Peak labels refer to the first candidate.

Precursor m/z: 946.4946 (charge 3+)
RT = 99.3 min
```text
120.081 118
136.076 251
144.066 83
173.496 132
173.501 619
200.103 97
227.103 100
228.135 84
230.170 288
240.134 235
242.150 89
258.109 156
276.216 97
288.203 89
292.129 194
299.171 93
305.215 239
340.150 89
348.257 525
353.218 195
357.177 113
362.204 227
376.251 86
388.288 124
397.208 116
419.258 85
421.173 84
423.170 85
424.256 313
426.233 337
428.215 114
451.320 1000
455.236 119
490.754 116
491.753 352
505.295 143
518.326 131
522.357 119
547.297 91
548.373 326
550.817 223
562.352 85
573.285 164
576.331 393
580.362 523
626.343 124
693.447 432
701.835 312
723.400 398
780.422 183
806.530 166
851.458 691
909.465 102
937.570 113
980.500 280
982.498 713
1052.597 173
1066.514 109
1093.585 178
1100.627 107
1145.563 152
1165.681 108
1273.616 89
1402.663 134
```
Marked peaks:
* 451.320 = y1 +K(tmtpro)
* 580.362 = y2 +E
* 693.447 = y3 +L
* 806.530 = y4 +L
* 937.570 = y5 +M
* 1052.597 = y6 +D
* 1165.681 = y7 +L
* 376.251 = b1 +(tmtpro)-A
* 505.295 = b2 +E
* 576.331 = b3 +A
* 723.400 = b4 +F
* 851.458 = b5 +Q
* 982.498 = b6 +M
* 1145.563 = b7 +Y
* 1273.616 = b8 +Q
* 1402.663 = b9 +E
* 562.352 = y2-H2O
* 348.257 = a1
* 200.103 = internal-AQ
* 242.150 = internal-QL
* 258.109 = internal-QE
* 292.129 = internal-YQ
* 357.177 = internal-QLD
* 421.173 = internal-YQE
* 423.170 = internal-QMY
* 428.215 = internal-AQLD
* 120.081 = imm. F
* 136.076 = imm. Y
* 305.215 = intact tag
Peptide matches:
  (tmtpro)-AEAFQMYQEAAQLDMLLEK(tmtpro): very high, 99%
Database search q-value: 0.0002; Measured neutral mass: 2836.462 Da; Stretches of unproven order: A10-Q12

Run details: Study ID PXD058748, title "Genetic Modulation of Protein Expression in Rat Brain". Derived from Rattus norvegicus. Recorded for this sample: material: whole brain. Peptides were generated by digestion with trypsin. Spectra were recorded on Orbitrap Fusion using HCD fragmentation.